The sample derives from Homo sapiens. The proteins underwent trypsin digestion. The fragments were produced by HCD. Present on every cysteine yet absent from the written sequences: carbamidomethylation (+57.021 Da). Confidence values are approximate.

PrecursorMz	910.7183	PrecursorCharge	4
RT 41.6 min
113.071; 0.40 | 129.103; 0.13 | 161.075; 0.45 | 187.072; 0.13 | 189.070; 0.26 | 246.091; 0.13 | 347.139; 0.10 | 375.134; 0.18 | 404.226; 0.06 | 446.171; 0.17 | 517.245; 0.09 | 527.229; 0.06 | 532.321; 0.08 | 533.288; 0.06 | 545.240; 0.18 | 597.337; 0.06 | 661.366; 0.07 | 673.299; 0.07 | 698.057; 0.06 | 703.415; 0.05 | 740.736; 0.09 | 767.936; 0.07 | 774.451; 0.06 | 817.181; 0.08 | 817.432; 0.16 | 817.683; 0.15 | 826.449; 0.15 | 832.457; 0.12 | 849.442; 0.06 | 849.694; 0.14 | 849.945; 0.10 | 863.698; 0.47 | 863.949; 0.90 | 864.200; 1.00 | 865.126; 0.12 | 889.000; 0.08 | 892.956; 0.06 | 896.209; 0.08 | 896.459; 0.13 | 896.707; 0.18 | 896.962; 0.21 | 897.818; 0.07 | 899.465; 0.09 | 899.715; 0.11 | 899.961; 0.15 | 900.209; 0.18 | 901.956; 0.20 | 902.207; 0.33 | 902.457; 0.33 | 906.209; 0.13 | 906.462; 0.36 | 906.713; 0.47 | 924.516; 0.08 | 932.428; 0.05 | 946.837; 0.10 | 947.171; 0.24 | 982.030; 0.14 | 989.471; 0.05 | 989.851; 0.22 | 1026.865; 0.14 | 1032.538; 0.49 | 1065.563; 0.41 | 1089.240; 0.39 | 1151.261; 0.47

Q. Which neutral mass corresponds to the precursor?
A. That works out to 3638.844 Da: (m/z − 1.00728) × 4.

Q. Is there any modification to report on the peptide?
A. None.

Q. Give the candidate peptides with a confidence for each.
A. GMGEAVQEFVDKEEKDAIEELVKYQLEKTQR
Confidence: almost certain, 99%

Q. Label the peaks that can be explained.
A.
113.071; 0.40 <n/a> | 129.103; 0.13 <n/a> | 161.075; 0.45 <a2> | 187.072; 0.13 <internal-GE> | 189.070; 0.26 <b2> | 246.091; 0.13 <b3> | 347.139; 0.10 <a4> | 375.134; 0.18 <b4> | 404.226; 0.06 <y3> | 446.171; 0.17 <b5> | 517.245; 0.09 <a6> | 527.229; 0.06 <b6-H2O> | 532.321; 0.08 <y4> | 533.288; 0.06 <y8++> | 545.240; 0.18 <b6> | 597.337; 0.06 <y9++> | 661.366; 0.07 <y5> | 673.299; 0.07 <b7> | 698.057; 0.06 <n/a> | 703.415; 0.05 <y11++> | 740.736; 0.09 <y18+++> | 767.936; 0.07 <y12++> | 774.451; 0.06 <y6> | 817.181; 0.08 <n/a> | 817.432; 0.16 <n/a> | 817.683; 0.15 <n/a> | 826.449; 0.15 <y20+++> | 832.457; 0.12 <y13++> | 849.442; 0.06 <y28++++> | 849.694; 0.14 <y28++++ isotope> | 849.945; 0.10 <y28++++ 2nd isotope> | 863.698; 0.47 <y29++++> | 863.949; 0.90 <y29++++ isotope> | 864.200; 1.00 <y29++++ 2nd isotope> | 865.126; 0.12 <n/a> | 889.000; 0.08 <y14++> | 892.956; 0.06 <n/a> | 896.209; 0.08 <n/a> | 896.459; 0.13 <y30++++> | 896.707; 0.18 <y30++++ isotope> | 896.962; 0.21 <y30++++ 2nd isotope> | 897.818; 0.07 <y22+++> | 899.465; 0.09 <n/a> | 899.715; 0.11 <n/a> | 899.961; 0.15 <n/a> | 900.209; 0.18 <n/a> | 901.956; 0.20 <n/a> | 902.207; 0.33 <n/a> | 902.457; 0.33 <n/a> | 906.209; 0.13 <prec-H2O++++> | 906.462; 0.36 <prec-NH3++++> | 906.713; 0.47 <prec-NH3++++ isotope> | 924.516; 0.08 <y15++> | 932.428; 0.05 <b17++> | 946.837; 0.10 <y23+++> | 947.171; 0.24 <y23+++ isotope> | 982.030; 0.14 <y16++> | 989.471; 0.05 <n/a> | 989.851; 0.22 <y24+++> | 1026.865; 0.14 <n/a> | 1032.538; 0.49 <y25+++> | 1065.563; 0.41 <y8> | 1089.240; 0.39 <y27+++> | 1151.261; 0.47 <y29+++>